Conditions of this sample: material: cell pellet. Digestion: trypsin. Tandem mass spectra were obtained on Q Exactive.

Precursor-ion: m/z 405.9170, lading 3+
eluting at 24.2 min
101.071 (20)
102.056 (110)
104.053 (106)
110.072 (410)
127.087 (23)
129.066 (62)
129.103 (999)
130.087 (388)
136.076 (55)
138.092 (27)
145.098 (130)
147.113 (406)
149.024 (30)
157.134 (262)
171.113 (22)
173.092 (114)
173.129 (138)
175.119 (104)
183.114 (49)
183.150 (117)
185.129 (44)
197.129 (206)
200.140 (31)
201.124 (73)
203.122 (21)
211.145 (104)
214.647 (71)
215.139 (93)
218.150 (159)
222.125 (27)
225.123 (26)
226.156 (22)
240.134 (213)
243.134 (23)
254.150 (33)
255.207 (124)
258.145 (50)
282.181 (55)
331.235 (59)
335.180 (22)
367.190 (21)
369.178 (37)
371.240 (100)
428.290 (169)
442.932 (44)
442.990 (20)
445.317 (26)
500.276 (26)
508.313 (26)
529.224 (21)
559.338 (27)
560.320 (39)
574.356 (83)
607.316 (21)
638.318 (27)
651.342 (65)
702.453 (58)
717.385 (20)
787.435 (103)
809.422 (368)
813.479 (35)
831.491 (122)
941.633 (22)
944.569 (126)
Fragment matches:
* 102.056 = E immonium
* 129.103 = y1-H2O
* 130.087 = y1-NH3
* 147.113 = y1
* 173.129 = a2
* 183.114 = b2-H2O
* 201.124 = b2
* 214.647 = y4-NH3²⁺
* 254.150 = b3-H2O
* 428.290 = y4-NH3
* 445.317 = y4
* 500.276 = internal-IEKE
* 508.313 = y9²⁺
* 574.356 = y5
* 702.453 = y6
* 813.479 = y7-H2O
* 831.491 = y7
* 944.569 = y8
Candidate: VTAIEKELGKK
Probability: 99%
Next best: -
Mods: none | Elemental formula: C54H98N14O17 | Calculated mass: 1214.7234 Da | Precursor mass error: +4.7 ppm | Explained intensity: 44% | Backbone bonds with an ion: 7 of 10 | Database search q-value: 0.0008 | From protein: Basic membrane protein (tpn39b, A0A0B7GTT8) | Position in protein: 47-57 | Measured neutral mass: 1214.729 Da | Residues the ladder does not order: V1-T2, L8-K10